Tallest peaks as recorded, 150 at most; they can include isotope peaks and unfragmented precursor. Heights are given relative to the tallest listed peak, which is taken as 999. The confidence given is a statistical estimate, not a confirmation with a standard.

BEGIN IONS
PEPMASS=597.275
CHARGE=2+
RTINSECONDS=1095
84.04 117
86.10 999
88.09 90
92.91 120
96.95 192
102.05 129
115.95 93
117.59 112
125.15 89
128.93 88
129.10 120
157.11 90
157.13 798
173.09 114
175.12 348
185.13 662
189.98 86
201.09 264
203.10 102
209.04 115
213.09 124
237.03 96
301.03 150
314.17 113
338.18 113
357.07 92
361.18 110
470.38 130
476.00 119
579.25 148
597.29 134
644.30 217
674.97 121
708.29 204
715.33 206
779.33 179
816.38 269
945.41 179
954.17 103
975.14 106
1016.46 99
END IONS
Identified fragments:
y1 +R	175.12
y3 +AD	361.18
y5 +AM(ox)	579.25
y6 +E	708.29
y7 +A	779.33
b2 +LA	185.13
b3 +E	314.17
y1-H2O	157.11
y6-CH4SO	644.30
y7-CH4SO	715.33
y8-CH4SO	816.38
y10-CH4SO	1016.46
a2	157.13
internal-TA	173.09
internal-AE	201.09
immonium E-H2O	84.04
immonium L/I	86.10
immonium E	102.05
Candidate sequences:
1. LAETAEAM(ox)ADR, 0.99
Chemical formula: C47H80N14O20S
Matched intensity: 65%
Bond coverage: 7 of 10
Measured neutral mass: 1192.535 Da
Order not fixed by the main ion series: L1-A2, A7-M8, A9-D10

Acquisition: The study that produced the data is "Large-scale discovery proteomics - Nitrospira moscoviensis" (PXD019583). Sampled organism(s): Nitrospira moscoviensis. Sample details: run type: fraction series; strain: M-1; genome: NZ_CP011801.1; material: cells; medium: NOB mineral salts medium with nitrite; setting: membrane bioreactor, steady state; extract: soluble protein fraction, high pH reversed-phase fractionated; fraction: high pH fraction 1. For digestion, trypsin was used. The data come from Q Exactive.